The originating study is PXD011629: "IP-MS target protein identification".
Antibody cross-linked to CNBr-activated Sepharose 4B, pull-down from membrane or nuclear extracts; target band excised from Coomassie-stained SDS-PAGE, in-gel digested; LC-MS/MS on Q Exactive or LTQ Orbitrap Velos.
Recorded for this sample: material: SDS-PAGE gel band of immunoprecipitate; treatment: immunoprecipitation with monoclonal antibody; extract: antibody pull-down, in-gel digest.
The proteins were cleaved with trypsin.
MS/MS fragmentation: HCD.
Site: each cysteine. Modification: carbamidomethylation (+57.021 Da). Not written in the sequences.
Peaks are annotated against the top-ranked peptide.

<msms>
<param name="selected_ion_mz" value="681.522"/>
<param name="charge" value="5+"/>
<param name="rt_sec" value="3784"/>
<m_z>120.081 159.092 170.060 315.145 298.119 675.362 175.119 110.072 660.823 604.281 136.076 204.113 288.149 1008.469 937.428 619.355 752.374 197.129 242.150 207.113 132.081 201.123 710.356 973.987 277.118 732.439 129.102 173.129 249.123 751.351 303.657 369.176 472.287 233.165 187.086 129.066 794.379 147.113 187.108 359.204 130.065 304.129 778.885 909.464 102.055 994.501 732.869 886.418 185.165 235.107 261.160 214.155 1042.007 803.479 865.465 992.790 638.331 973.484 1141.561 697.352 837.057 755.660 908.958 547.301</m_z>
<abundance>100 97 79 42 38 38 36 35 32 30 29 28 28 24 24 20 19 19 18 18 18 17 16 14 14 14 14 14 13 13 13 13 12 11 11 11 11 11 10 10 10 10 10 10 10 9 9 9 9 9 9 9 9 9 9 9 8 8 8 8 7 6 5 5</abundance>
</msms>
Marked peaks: 102.055 immonium E | 110.072 immonium H | 120.081 immonium F | 159.092 immonium W | 173.129 int(IS-CO) | 175.119 y_1 | 201.123 int(IS) | 207.113 int(SF-CO) | 214.155 int(QI-CO) | 233.165 int(LF-CO) | 235.107 int(SF) | 242.150 int(QI) | 249.123 int(FE-CO) | 261.160 int(LF) | 277.118 int(FE) | 288.149 y_4++ | 298.119 b_2-NH3 | 315.145 b_2 | 604.281 y_10++ | 660.823 y_11++ | 710.356 y_12++ | 778.885 y_13++ | 908.958 y_15++ | 909.464 y_15++ M+1 | 973.484 y_16++ | 973.987 y_16++ M+1 | 992.790 y_25+++ | 1042.007 y_17++
Shortlist:
1. WQISSFEEQDAHELFHVITSSLEDERDR (confidence 0.90)
Modified residues: none; Molecular formula: C148H219N41O52; Monoisotopic mass: 3402.5753 Da; Intensity explained: 54%; Backbone bonds with an ion: 11 of 27; Protein match: Ubiquitin carboxyl-terminal hydrolase 30 (USP30, Q70CQ3); Protein positions: 152-179; Protein's organism: Homo sapiens
Likely also present: TSFTPVGDVFELNFMNVK, 3+, precursor 682.34. Ions: 147.113 y_1 | 638.331 y_5 | 752.374 y_6 | 865.465 y_7 | 994.501 y_8